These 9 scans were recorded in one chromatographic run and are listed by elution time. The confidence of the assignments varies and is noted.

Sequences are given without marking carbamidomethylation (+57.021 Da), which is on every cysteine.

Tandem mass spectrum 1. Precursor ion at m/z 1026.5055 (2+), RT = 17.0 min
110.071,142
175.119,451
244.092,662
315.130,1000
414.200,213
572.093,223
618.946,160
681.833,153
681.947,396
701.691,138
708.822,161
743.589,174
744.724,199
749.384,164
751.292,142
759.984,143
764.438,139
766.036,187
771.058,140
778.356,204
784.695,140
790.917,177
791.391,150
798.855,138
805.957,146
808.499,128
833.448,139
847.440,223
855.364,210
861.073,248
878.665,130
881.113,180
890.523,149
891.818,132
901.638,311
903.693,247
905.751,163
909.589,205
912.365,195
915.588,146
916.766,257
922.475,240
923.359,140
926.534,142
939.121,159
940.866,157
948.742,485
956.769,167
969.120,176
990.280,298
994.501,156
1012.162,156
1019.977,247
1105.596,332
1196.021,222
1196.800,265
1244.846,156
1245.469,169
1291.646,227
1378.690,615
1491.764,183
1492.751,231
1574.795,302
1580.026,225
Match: DQAVM[+15.9949]ISGESGAGKTEATKR
Est. probability: 90%
Explained intensity: 27%
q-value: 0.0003
Labelled peaks:
mz,ion
175.12,y1
244.09,b2
315.13,b3
414.20,b4
994.50,prec-CH4SO 2+
1105.60,y11
1291.65,y13
1378.69,y14
1491.76,y15

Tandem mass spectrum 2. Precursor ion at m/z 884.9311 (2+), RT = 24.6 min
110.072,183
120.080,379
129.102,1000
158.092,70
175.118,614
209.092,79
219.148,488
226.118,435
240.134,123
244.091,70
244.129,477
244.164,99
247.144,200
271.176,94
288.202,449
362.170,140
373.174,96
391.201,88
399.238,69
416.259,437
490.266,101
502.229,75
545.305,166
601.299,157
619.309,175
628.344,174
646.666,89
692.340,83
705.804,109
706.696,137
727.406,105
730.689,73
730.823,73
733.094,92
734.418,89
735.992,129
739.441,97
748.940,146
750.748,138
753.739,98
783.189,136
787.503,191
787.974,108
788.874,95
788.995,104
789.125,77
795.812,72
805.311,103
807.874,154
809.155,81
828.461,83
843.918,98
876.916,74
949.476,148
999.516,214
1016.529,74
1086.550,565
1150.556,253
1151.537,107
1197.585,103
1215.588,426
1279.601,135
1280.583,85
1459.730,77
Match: VFDKESNGTVM[+15.9949]GAELR
Est. probability: 99%
Explained intensity: 45%
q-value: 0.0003
Labelled peaks:
mz,ion
120.08,imm(F)
158.09,y1-NH3
175.12,y1
219.15,a2
247.14,b2
271.18,y2-NH3
288.20,y2
362.17,b3
373.17,int(DKE)
391.20,int(FDK)
399.24,y3-H2O
490.27,b4
545.31,y5
601.30,b5-H2O
619.31,b5
628.34,y6-CH4SO
692.34,y6
727.41,y7-CH4SO
788.87,b15-H2O 2+
828.46,y8-CH4SO
949.48,y9
999.52,y10-CH4SO
1086.55,y11-CH4SO
1150.56,y11
1279.60,y12

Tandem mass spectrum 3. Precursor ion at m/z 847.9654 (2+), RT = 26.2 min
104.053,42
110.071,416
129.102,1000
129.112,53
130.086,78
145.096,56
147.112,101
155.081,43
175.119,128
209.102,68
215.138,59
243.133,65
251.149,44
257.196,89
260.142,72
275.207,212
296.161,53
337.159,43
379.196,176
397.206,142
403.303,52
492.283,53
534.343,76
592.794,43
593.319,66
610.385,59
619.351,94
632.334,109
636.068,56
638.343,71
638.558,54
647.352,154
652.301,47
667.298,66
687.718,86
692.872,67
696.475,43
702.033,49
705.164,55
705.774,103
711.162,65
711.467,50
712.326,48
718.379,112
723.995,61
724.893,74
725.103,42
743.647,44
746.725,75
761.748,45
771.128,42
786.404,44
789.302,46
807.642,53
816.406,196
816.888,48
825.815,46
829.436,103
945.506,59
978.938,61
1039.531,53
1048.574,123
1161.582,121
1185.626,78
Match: [-17.0265]-QIATLHAQVTDMKKK
Est. probability: 99%
Explained intensity: 59%
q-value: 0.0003
Labelled peaks:
mz,ion
104.05,imm(M)
110.07,imm(H)
129.10,y1-H2O
130.09,y1-NH3
147.11,y1
257.20,y2-H2O
275.21,y2
296.16,b3
337.16,int(HAQ)
379.20,b4-H2O
397.21,b4
403.30,y3
492.28,b5-H2O
534.34,y4
593.32,y10 2+
619.35,a6
632.33,y5-NH3
647.35,b6
718.38,b7
829.44,b8-NH3
945.51,b9
1048.57,y9
1161.58,b11
1185.63,y10

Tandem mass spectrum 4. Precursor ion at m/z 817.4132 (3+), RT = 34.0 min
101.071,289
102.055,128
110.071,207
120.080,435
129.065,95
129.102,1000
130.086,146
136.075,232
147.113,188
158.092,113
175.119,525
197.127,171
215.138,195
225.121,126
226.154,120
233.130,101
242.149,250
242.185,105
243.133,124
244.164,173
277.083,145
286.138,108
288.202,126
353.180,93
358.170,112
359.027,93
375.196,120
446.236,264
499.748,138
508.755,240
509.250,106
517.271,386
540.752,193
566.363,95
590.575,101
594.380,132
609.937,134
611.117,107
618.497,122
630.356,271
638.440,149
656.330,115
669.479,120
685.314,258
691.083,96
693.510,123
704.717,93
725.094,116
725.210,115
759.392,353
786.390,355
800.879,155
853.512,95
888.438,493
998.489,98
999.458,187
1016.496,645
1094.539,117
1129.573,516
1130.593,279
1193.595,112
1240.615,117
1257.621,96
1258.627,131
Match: KLKSM[+15.9949]EAEM[+15.9949]IQLQEELAAAER
Est. probability: 99%
Explained intensity: 44%
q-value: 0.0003
Labelled peaks:
mz,ion
101.07,imm(Q)
102.06,imm(E)
158.09,y1-NH3
175.12,y1
242.19,b2
358.17,y3-NH3
375.20,y3
446.24,y4
499.75,y9-H2O 2+
508.76,y9 2+
517.27,y5
540.75,b9 2+
630.36,y6
759.39,y7
888.44,y8
998.49,y9-H2O
999.46,y9-NH3
1016.50,y9
1129.57,y10
1193.60,b10
1240.62,y11-NH3
1257.62,y11
1258.63,y11 isotope

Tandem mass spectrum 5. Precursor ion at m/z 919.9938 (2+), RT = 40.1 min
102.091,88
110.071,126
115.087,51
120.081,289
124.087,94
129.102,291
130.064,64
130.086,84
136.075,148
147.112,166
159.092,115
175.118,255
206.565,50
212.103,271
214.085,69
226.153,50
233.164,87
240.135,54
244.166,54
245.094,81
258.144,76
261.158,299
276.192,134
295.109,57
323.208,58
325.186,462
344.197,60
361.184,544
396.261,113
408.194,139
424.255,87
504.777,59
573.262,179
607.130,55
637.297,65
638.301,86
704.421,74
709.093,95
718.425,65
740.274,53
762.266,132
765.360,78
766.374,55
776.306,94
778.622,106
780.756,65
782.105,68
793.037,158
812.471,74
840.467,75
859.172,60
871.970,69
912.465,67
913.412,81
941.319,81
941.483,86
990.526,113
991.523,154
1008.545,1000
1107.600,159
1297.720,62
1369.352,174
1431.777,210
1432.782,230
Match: LFM[+15.9949]PNLVPPKIPDGER
Est. probability: 90%
Explained intensity: 56%
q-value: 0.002
Labelled peaks:
mz,ion
120.08,imm(F)
175.12,y1
212.10,int(PN)
226.15,int(PK)
233.16,a2
245.09,int(M[+15.9949]P)
261.16,b2
295.11,int(FM[+15.9949])
323.21,int(PPK)
325.19,int(PNL)
344.20,b3-CH4SO
361.18,y3
408.19,b3
424.26,int(PNLV)
504.78,y9 2+
573.26,y5
990.53,y9-H2O
991.52,y9-NH3
1008.55,y9
1107.60,y10
1431.78,y13
1432.78,y13 isotope

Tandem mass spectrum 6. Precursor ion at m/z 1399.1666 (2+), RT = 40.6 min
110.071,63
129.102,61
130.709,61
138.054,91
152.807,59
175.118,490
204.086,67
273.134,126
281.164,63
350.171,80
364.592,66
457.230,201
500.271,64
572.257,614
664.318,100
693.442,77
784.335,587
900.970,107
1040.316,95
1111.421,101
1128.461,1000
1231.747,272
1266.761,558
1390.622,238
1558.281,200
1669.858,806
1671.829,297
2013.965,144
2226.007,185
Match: NWRDPDQTDGPGLGYLSSHIANVER
Est. probability: 60%
Runners-up: something else (40%)
Labelled peaks:
mz,ion
110.07,imm(H)
175.12,y1
273.13,a2
457.23,b3
572.26,b4
784.34,b6
1128.46,b9
1669.86,y16
2013.97,y19

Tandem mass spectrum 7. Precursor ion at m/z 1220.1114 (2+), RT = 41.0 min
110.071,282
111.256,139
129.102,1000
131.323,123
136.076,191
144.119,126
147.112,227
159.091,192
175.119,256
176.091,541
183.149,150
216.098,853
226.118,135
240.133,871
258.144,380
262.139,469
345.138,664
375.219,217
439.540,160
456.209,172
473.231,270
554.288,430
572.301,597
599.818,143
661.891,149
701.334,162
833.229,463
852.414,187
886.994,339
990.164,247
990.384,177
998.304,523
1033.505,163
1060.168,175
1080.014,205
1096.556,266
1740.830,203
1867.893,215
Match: TNEKVELQELNDRFANYIDK
Est. probability: 90%
Explained intensity: 47%
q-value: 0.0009
Labelled peaks:
mz,ion
129.10,y1-H2O
136.08,imm(Y)
147.11,y1
216.10,b2
262.14,y2
345.14,b3
375.22,y3
456.21,b4-NH3
473.23,b4
554.29,b5-H2O
572.30,b5
701.33,b6
852.41,y7-H2O
1867.89,y15

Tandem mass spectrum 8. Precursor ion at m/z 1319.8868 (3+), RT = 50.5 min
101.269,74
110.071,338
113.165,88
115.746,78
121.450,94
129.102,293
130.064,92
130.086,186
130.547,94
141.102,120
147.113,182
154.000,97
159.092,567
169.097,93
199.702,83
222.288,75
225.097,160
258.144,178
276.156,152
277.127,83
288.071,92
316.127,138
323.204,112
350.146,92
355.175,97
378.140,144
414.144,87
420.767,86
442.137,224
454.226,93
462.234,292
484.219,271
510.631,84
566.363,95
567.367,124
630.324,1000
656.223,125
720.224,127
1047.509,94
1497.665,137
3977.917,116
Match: [+42.0106]-M[+15.9949]DHYDSQQTNDYM[+15.9949]QPEEDWDRDLLLDPAWEK
Est. probability: 60%
Runners-up: something else (40%)
Labelled peaks:
mz,ion
110.07,imm(H)
129.10,y1-H2O
130.09,y1-NH3
141.10,int(PA-CO)
147.11,y1
159.09,imm(W)
169.10,int(PA)
258.14,y2-H2O
276.16,y2
316.13,int(WE)
355.18,int(PAW)
378.14,b3-CH4SO
414.14,a3
442.14,b3
462.23,y3
484.22,int(PAWE)
630.32,y5
720.22,b5

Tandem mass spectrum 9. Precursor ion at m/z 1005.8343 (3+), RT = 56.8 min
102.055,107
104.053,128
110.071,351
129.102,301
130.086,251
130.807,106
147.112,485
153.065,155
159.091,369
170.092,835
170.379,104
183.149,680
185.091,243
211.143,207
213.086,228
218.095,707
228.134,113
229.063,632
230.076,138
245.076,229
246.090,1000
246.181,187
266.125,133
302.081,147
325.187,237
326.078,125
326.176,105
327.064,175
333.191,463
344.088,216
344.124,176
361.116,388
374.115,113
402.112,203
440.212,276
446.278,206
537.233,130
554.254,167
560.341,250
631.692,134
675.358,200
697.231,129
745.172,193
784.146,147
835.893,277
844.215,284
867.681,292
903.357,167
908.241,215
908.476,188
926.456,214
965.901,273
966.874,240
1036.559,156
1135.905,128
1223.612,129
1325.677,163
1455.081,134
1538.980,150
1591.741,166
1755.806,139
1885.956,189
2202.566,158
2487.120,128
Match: NMDPLNDNIATLLHQSSDKFVSELWK
Est. probability: 90%
Explained intensity: 44%
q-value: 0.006
Labelled peaks:
mz,ion
102.06,imm(E)
104.05,imm(M)
110.07,imm(H)
129.10,y1-H2O
130.09,y1-NH3
147.11,y1
159.09,imm(W)
218.10,a2
229.06,b2-NH3
246.09,b2
325.19,int(PLN)
333.19,y2
344.09,b3-NH3
344.12,int(MDP)
361.12,b3
440.21,int(DPLN)
446.28,y3
554.25,int(PLNDN)
908.48,y7
1325.68,y11

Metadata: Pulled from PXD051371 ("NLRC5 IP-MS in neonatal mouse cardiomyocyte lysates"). Origin (species): Mus musculus. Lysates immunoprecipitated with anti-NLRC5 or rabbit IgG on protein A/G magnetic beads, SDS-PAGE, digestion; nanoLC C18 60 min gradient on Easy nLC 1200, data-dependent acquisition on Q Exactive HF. Protease for the digest: trypsin. Setup: Q Exactive HF, HCD.